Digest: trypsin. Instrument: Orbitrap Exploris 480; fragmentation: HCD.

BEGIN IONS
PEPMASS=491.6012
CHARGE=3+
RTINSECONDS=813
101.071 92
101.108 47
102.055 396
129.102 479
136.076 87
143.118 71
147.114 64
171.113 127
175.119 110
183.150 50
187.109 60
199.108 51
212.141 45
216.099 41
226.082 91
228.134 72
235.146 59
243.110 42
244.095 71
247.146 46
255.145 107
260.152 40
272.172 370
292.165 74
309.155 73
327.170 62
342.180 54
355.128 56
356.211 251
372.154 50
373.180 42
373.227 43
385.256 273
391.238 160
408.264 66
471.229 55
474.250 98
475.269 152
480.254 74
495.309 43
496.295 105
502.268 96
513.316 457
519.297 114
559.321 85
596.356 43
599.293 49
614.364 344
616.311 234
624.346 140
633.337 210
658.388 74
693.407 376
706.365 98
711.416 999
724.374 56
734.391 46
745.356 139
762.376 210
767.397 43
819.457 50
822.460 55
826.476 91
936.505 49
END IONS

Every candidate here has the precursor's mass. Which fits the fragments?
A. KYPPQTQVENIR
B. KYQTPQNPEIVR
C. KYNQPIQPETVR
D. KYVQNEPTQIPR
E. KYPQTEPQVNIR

Answer: D, KYVQNEPTQIPR. The b and y ion matches total 2 for A, 2 for B, 2 for C, 13 for D and 2 for E.

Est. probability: 0.99
Peaks accounted for: 101.071: immonium Q; 101.108: a1; 102.055: immonium E; 136.076: immonium Y; 171.113: int PT-CO; 175.119: y1; 199.108: int PT; 216.099: int NE-CO; 226.082: int NE-H2O; 228.134: int VQ; 243.110: int QN; 244.095: int NE; 255.145: y2-NH3; 260.152: b4++; 272.172: y2; 292.165: b2; 309.155: int PTQ-H2O; 327.170: int PTQ; 342.180: int VQN; 356.211: y6++; 372.154: int QNE; 373.180: b6-NH3++; 373.227: b3-H2O; 385.256: y3; 391.238: b3; 502.268: b4-NH3; 513.316: y4; 519.297: b4; 596.356: y5-H2O; 614.364: y5; 616.311: b5-NH3; 633.337: b5; 693.407: y6-H2O; 711.416: y6; 745.356: b6-NH3; 762.376: b6